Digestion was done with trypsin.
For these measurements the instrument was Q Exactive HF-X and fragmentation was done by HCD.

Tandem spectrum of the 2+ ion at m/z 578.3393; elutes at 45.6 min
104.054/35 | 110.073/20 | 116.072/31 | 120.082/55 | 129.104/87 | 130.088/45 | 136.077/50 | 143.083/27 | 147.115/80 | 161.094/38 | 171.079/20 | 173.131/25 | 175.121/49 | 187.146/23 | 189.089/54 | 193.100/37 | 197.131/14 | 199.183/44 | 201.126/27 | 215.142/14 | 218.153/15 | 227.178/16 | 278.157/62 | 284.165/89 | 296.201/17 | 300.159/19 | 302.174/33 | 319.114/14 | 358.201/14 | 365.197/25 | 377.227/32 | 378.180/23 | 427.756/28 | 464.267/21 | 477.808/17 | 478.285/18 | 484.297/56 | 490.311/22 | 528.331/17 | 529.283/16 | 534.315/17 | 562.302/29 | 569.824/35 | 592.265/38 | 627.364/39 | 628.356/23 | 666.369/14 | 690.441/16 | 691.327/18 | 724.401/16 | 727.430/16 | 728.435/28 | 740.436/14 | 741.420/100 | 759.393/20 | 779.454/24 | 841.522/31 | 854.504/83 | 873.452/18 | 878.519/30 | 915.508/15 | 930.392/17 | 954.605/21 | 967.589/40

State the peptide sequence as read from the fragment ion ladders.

For precursor m/z 578.3393 and charge 2+: neutral mass 1154.664 Da.

From a start of water plus a proton (19.018), the y ions read from the C-terminal end:
y1 147.115: +128.097 = K
y2 278.157: +131.042 = M
y3 377.227: +99.070 = V
y4 490.311: +113.084 = L/I
y6 741.420: +251.109 = perhaps H + N (order unknown)
y7 854.504: +113.084 = L/I
y8 967.589: +113.085 = L/I
MH+ - last y ion: 188.08 = perhaps S + T (order unknown)

From a start of one proton (1.007), the b ions read from the N-terminal end:
b2 189.089: +188.082 = perhaps G + M, or S + T (order unknown)
b3 302.174: +113.085 = L/I
b(n) 666.369: +364.195 = unidentified residues
b(n) 779.454: +113.085 = L/I
b(n) 878.519: +99.065 = V
From the final b ion to the whole peptide (MH+ minus water): 259.14 = perhaps K + M (order unknown)

So far the sequence reads [gap 188.082]LL[gap 251.109]LVMK, with masses in place of the unread parts. L stands for leucine or isoleucine, which have the same mass.

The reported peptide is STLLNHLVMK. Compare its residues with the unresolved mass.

188.082: ST, 188.080 by calculation
251.109: NH, 251.102 by calculation
The whole peptide comes to 1154.648 Da, against 1154.664 measured.

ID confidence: 99%
Ion assignments: immonium M (104.054) | immonium H (110.073) | y1-H2O (129.104) | y1-NH3 (130.088) | y1 (147.115) | a2 (161.094) | b2-H2O (171.079) | int. TL-CO (187.146) | b2 (189.089) | int. TL-H2O (197.131) | int. LL-CO (199.183) | int. TL (215.142) | int. LL (227.178) | y2 (278.157) | b3-H2O (284.165) | b3 (302.174) | int. LNH (365.197) | y3 (377.227) | y7 2+ (427.756) | int. NHLV (464.267) | int. LLNH (478.285) | y8 2+ (484.297) | y4 (490.311) | parent-NH3 2+ (569.824) | b6 (666.369) | y6 (741.420) | b7 (779.454) | y7 (854.504) | b8 (878.519) | y8 (967.589)